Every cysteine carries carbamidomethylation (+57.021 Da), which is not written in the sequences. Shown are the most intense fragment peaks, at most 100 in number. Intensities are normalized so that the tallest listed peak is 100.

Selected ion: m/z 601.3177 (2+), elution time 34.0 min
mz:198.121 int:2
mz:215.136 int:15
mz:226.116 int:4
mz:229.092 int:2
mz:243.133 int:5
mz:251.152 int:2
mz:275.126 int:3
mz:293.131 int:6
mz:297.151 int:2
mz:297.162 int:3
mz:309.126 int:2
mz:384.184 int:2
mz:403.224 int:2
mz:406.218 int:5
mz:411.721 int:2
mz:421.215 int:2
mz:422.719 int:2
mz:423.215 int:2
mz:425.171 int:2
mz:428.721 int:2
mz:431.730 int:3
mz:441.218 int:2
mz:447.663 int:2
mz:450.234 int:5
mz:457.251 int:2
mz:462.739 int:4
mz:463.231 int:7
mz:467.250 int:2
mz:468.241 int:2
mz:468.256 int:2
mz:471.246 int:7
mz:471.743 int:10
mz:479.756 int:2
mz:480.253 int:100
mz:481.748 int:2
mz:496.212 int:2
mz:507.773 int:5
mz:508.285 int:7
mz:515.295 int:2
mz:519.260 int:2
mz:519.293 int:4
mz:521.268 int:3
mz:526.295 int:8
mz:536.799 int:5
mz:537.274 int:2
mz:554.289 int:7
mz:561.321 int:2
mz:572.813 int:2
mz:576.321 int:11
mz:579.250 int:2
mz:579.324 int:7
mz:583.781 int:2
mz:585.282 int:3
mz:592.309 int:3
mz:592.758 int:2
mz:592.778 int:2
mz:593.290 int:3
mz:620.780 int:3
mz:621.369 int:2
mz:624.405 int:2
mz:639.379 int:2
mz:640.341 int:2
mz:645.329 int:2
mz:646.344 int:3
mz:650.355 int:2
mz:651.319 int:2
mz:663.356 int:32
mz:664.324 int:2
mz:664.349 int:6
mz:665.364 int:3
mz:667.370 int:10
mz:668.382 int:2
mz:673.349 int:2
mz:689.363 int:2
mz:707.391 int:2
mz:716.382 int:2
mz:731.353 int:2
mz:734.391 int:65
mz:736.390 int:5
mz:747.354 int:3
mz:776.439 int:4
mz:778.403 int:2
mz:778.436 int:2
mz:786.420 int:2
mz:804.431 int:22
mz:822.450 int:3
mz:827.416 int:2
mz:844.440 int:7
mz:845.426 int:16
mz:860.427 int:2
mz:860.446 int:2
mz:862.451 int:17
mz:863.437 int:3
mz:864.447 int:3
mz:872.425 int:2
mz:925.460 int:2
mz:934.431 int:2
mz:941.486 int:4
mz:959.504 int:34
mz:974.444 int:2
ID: ELPQASGLLHH
Est. probability: 0.99
Close rivals: none found
Mods: none | Calculated mass: 1200.6251 Da | Mass error: -3.6 ppm | Intensity explained: 64% | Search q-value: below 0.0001 | Neutral mass: 1200.621 Da | Peptide ends: one end was not made by the enzyme | Order not fixed by the main ion series: G7-L8
Peak identities:
215.14: a2
226.12: int. PQ
243.13: b2
275.13: y2-H2O
293.13: y2
384.18: int. PQAS
406.22: y3
422.72: y8-H2O++
423.22: y8-NH3++
431.73: y8++
450.23: b4-H2O
468.24: b4
471.25: y9-H2O++
471.74: y9-NH3++
480.25: y9++
521.27: b5-H2O
536.80: y10++
554.29: int. PQASGL
576.32: y5
592.31: prec-H2O++
663.36: y6
716.38: y7-H2O
734.39: y7
778.40: b8-H2O
844.44: y8-H2O
845.43: y8-NH3
862.45: y8
941.49: y9-H2O
959.50: y9

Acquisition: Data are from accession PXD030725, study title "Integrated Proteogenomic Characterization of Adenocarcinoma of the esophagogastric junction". Source species: Homo sapiens. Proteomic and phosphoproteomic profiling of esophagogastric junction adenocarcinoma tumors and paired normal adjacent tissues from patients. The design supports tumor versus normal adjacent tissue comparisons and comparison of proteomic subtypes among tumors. Peptides were produced with trypsin as the protease. Instrument: autoflex.